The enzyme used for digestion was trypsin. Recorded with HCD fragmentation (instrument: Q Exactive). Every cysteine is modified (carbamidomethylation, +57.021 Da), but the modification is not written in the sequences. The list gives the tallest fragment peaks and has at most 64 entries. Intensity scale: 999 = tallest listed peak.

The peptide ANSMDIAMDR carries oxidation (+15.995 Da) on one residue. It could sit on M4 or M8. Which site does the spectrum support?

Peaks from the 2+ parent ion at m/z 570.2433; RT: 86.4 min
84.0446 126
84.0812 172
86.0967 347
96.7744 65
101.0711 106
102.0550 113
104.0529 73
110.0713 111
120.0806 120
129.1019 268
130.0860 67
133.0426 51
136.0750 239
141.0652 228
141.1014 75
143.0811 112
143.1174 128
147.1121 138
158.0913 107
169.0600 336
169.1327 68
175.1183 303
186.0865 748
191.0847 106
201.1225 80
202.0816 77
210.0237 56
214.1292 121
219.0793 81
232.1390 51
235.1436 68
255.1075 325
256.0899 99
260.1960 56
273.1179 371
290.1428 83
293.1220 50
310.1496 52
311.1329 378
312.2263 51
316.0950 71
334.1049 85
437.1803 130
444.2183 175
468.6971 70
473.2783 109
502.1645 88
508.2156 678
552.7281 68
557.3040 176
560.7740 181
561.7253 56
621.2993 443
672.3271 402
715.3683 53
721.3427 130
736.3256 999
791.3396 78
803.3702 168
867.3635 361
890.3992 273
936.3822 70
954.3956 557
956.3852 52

The modification is on M8: ANSMDIAM[Oxidation]DR. On the basis of y4 at 508.2156, y5 at 621.2993 and y6 at 736.3256, the site that fits is M8, not M4.

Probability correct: 99%
Identified fragments: imm L/I 86.0967, imm M 104.0529, a2 158.0913, b2-NH3 169.0600, y1 175.1183, b2 186.0865, int(SM-CO) 191.0847, int(NS) 202.0816, int(SM) 219.0793, b3-H2O 255.1075, b3-NH3 256.0899, b3 273.1179, y2 290.1428, int(SMD-H2O) 316.0950, int(SMD) 334.1049, y3 437.1803, y4-CH4SO 444.2183, y8-H2O++ 468.6971, y4 508.2156, y5-CH4SO 557.3040, precursor-NH3++ 561.7253, y5 621.2993, y6-CH4SO 672.3271, y6 736.3256, y7-CH4SO 803.3702, y7 867.3635, y8-CH4SO 890.3992, y8-H2O 936.3822, y8 954.3956